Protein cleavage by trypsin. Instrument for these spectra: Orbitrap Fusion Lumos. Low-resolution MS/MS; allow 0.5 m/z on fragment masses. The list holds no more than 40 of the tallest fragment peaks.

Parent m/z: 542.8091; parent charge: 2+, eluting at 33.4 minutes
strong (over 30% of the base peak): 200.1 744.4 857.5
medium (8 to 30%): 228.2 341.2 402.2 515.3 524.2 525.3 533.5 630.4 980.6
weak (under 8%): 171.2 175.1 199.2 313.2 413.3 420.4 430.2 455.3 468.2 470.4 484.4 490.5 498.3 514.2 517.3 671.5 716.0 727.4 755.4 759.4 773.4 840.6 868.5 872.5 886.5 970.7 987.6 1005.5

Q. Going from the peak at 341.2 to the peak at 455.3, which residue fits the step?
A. A residue mass of 114.0, that of asparagine (N), matches the observed gap of 114.1.

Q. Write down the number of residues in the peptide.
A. Its length is 9 residues.

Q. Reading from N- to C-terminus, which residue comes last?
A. The residue is arginine (R).

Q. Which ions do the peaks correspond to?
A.
175.1	y1
402.2	y3
515.3	y4
630.4	y5
744.4	y6
857.5	y7
970.7	y8
228.2	b2
341.2	b3
455.3	b4
498.3	y4-17
727.4	y6-17
200.1	a2
313.2	a3
533.5	prec-18^2+

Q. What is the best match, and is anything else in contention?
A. NLLNDIQVR [very high]

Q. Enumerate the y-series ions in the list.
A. y1, y3, y4, y5, y6, y7 and y8.

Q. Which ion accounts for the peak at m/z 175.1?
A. m/z 175.1 is y1: the last residue (R), charge 1+.